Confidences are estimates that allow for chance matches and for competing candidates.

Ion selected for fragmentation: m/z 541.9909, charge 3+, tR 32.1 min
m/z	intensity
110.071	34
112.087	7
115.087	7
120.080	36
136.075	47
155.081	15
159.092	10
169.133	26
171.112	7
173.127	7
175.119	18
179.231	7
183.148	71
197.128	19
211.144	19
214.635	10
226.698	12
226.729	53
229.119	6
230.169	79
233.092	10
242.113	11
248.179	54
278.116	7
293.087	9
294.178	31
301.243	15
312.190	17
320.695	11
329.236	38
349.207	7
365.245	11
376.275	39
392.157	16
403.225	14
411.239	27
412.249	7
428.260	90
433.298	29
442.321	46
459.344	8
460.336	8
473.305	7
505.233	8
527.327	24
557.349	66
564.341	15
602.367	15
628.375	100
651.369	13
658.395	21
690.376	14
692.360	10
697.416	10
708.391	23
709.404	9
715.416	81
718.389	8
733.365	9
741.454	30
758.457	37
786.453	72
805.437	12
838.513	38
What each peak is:
m/z 175.119: y(1) +R
m/z 428.260: y(4) +PVG
m/z 214.635: y(4)^2
m/z 527.327: y(5) +V
m/z 628.375: y(6) +T
m/z 741.454: y(7) +I
m/z 838.513: y(8) +P
m/z 329.236: b(1) +[TMT6plex]-V
m/z 442.321: b(2) +L
m/z 557.349: b(3) +N[Deamidated]
m/z 658.395: b(4) +T
m/z 715.416: b(5) +G
m/z 786.453: b(6) +A
m/z 301.243: a(1)
m/z 758.457: a(6)
m/z 169.133: int(VP-CO)
m/z 183.148: int(PI-CO)
m/z 197.128: int(VP)
m/z 211.144: int(PI)
m/z 229.119: int(LN[Deamidated])
m/z 294.178: int(PIT-H2O)
m/z 312.190: int(PIT)
m/z 112.087: Imm-R-NH3
m/z 230.169: cleaved tag
Suggested sequence: [TMT6plex]-VLN[Deamidated]TGAPITVPVGR
Certainty: 99%
Molecular formula: C70[13C]4H127N18[15N]O21
Error: -3.1 ppm
Matched intensity: 59%
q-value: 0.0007

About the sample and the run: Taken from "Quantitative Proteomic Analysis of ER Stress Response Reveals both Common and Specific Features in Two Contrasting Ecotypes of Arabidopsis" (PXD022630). The sample is from Arabidopsis thaliana. Recorded for this sample: material: whole seedlings. Protein digestion was performed with trypsin. Spectra were recorded on Q Exactive using HCD fragmentation.